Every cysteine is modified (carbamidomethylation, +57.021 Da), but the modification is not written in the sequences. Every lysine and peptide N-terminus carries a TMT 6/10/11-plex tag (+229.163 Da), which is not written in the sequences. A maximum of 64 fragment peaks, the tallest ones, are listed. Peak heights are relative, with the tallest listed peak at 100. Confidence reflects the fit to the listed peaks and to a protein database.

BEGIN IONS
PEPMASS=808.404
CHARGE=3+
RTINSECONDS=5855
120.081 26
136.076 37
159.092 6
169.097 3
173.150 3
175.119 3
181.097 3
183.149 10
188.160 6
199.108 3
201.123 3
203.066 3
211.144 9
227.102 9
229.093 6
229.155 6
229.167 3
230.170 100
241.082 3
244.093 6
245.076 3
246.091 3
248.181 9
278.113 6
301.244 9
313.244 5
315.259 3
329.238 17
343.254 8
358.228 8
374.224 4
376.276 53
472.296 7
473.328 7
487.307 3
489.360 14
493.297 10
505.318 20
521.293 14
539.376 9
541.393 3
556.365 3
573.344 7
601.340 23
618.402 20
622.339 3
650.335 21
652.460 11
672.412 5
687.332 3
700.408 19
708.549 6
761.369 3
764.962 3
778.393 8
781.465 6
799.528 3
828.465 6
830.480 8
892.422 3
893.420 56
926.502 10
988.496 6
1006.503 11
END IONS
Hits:
1) GSFEQDLYNMNNYLEK 0.99
PTMs: only the fixed ones
Molecular formula: C102[13C]8H165N23[15N]2O34S
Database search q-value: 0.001
Organism: Mus musculus
Observed mass: 2422.190 Da
Order not shown by the fragments: G1-S2, Y8-N12
Identified fragments: y1 = 376.276, y2 = 505.318, y3 = 618.402, y4 = 781.465, b2 = 374.224, b3 = 521.293, b4 = 650.335, b5 = 778.393, b6 = 893.420, b7 = 1006.503, y2-H2O = 487.307, b5-NH3 = 761.369, b7-H2O = 988.496, a3 = 493.297, a4 = 622.339, internal NN = 229.093, internal QD = 244.093, internal NM = 246.091, internal YN = 278.113, immonium F = 120.081, immonium Y = 136.076, intact tag = 230.170

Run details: Origin (species): Mus musculus. Experimental condition: material: liver. Protease for the digest: trypsin. These spectra were measured on Q Exactive HF.